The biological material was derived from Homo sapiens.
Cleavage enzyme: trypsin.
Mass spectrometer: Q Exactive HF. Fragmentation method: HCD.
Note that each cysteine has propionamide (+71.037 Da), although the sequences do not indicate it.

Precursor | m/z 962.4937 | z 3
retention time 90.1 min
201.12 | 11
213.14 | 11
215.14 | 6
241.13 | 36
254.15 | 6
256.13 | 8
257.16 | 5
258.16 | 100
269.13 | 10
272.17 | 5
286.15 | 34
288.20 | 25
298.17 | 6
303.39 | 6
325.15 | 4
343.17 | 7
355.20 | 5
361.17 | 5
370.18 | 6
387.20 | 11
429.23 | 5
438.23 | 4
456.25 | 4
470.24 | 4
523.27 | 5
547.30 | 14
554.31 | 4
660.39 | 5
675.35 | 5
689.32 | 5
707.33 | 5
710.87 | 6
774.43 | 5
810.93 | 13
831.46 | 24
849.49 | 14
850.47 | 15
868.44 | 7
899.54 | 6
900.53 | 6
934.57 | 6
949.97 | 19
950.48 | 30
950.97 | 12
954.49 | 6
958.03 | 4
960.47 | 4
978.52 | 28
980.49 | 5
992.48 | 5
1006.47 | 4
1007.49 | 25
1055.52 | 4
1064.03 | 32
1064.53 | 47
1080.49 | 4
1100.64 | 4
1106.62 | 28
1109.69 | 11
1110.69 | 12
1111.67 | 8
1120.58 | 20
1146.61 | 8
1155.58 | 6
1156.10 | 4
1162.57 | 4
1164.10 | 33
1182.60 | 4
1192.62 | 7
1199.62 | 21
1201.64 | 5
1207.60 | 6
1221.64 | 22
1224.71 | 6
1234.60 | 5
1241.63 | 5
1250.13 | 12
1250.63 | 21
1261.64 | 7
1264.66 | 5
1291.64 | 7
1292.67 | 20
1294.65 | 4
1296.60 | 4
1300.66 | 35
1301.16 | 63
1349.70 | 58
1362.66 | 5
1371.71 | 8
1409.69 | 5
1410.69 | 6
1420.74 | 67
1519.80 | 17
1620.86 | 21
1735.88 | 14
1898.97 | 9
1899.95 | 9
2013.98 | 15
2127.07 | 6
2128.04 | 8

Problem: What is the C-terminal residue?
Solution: Arginine (R).

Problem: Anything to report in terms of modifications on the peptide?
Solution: None to report.

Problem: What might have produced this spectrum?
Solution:
- WVTTASLLDYDTVAGADKFGNICVVR (prob. 99%)

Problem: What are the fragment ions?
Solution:
  201.12 internal-VT
  257.16 y2-NH3
  258.16 a2
  286.15 b2
  361.17 internal-TTAS
  387.20 b3
  429.23 internal-SLLD
  470.24 b4-H2O
  547.30 y4
  660.39 y5
  675.35 y12²⁺
  710.87 y13²⁺
  774.43 y6
  810.93 y15²⁺
  831.46 y7
  868.44 y16²⁺
  949.97 y17²⁺
  950.48 y17²⁺ M+1
  954.49 b18²⁺
  978.52 y8
  1007.49 y18²⁺
  1055.52 y19-NH3²⁺
  1064.03 y19²⁺
  1064.53 y19²⁺ M+1
  1106.62 y9
  1120.58 y20²⁺
  1155.58 y21-NH3²⁺
  1164.10 y21²⁺
  1199.62 y22²⁺
  1221.64 y10
  1241.63 y23-NH3²⁺
  1250.13 y23²⁺
  1250.63 y23²⁺ M+1
  1291.64 y24-H2O²⁺
  1292.67 y11
  1300.66 y24²⁺
  1301.16 y24²⁺ M+1
  1349.70 y12
  1420.74 y13
  1519.80 y14
  1620.86 y15
  1735.88 y16
  2013.98 y18
  2127.07 y19

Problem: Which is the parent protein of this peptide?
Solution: Splicing factor 3B subunit 3 (SF3B3, Q15393), residues 1032 to 1057.

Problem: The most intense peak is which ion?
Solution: The peak at m/z 258.16 is assigned to a2, which represents the first 2 residues (WV), charge 1+, minus CO.